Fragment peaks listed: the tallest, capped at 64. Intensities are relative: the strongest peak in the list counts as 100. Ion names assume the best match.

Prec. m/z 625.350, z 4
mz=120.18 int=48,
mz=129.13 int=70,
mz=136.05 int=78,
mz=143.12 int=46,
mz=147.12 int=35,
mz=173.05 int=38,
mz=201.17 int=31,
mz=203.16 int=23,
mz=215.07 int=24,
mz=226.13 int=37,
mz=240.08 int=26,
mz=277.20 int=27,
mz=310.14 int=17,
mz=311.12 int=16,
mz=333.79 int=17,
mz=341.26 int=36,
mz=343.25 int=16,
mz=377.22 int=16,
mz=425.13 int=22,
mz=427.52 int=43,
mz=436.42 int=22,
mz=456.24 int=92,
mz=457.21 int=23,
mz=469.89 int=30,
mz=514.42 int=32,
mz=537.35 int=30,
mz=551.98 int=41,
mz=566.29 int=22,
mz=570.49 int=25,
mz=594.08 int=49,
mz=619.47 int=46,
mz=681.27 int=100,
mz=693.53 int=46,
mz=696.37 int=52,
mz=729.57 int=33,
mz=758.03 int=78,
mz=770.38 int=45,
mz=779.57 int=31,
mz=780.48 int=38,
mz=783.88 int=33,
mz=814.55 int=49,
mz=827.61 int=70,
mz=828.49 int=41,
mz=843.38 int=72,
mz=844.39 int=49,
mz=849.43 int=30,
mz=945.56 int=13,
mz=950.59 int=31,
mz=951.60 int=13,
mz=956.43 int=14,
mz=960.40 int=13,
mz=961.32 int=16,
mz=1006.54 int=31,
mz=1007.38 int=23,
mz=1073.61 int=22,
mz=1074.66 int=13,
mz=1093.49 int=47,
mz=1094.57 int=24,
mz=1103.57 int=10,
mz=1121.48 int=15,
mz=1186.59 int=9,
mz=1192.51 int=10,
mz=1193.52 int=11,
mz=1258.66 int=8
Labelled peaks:
* 147.12 = y1 +K
* 377.22 = y3 +TE
* 960.40 = y8
* 1073.61 = y9 +L
* 1186.59 = y10 +L
* 594.08 = y10^2
* 693.53 = y12^2 +QA
* 758.03 = y13^2 +E
* 814.55 = y14^2 +I
* 1193.52 = y20^2
* 201.17 = b3^2 +IRM
* 514.42 = b4 +L
* 436.42 = b7^2 +QQT
* 129.13 = y1-H2O
* 770.38 = b6 or b13^2
* 1103.57 = b19-NH3^2 or b19-H2O^2
* 1074.66 = y9 M+1
Proposed sequence: IRMLQQTIEQALLEQGRITEK (0.99)
Modified residues: none
Chemical formula: C107H188N32O34S
Calculated monoisotopic mass: 2497.3686 Da
Share of listed intensity explained: 25%
Order not shown by the fragments: R2-M3, Q5-T7, Q10-A11, E14-I18, T19-E20

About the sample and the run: The digesting enzyme was trypsin. Recorded with HCD fragmentation (instrument: Orbitrap Fusion). The fragment scans are low resolution (about ±0.5 m/z).